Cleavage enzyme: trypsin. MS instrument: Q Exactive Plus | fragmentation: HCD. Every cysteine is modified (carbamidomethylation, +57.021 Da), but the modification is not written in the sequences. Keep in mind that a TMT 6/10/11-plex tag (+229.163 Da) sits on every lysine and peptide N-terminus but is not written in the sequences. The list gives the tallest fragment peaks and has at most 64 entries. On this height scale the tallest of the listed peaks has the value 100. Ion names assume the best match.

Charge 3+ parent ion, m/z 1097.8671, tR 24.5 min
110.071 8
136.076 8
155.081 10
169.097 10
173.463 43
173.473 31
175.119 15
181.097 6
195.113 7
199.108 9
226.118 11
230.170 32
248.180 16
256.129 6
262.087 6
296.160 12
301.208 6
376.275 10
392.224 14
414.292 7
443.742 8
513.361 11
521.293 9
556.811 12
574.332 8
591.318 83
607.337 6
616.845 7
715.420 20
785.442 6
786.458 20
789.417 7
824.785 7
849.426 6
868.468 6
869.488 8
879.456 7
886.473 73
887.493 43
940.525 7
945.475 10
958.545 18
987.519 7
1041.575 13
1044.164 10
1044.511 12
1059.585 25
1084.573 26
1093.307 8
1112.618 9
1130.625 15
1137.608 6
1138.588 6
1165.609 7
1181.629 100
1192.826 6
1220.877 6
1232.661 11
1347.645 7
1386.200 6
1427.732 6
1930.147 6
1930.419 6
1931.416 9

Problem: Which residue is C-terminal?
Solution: Arginine [R].

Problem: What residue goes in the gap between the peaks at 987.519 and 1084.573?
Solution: The gap is 97.054, which matches proline (P), residue mass 97.053.

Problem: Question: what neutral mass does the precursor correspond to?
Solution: 3290.579 Da, obtained as 3 × (m/z − 1.00728).

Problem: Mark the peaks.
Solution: y11+ = 1181.63 | y11++ = 591.32 | y8+ = 886.47 | whole tag = 230.17 | y10+ = 1084.57 | b9+ = 1059.59 | b5+ = 715.42 | b6+ = 786.46 | b8+ = 958.55 | y1+ = 175.12 | b10+ = 1130.63 | b9-H2O+ = 1041.58 | int. TPP = 296.16 | b3+ = 513.36 | b10-H2O+ = 1112.62 | int. TP = 199.11 | y8++ = 443.74 | y5+ = 574.33 | b7-H2O+ = 869.49 | y7+ = 789.42 | int. PP = 195.11 | b8-H2O+ = 940.53 | b2+ = 414.29 | y9+ = 987.52 | int. GTP = 256.13 | int. TP-H2O = 181.10 | b1+ = 301.21 | y8-H2O+ = 868.47 | int. TC = 262.09

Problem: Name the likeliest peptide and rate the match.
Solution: AIVSDATATATCTDEESGTPPTPSQSALQR
Chance of being right: 99%

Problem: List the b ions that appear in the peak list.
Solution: b1, b2, b3, b5, b6, b8, b9 and b10.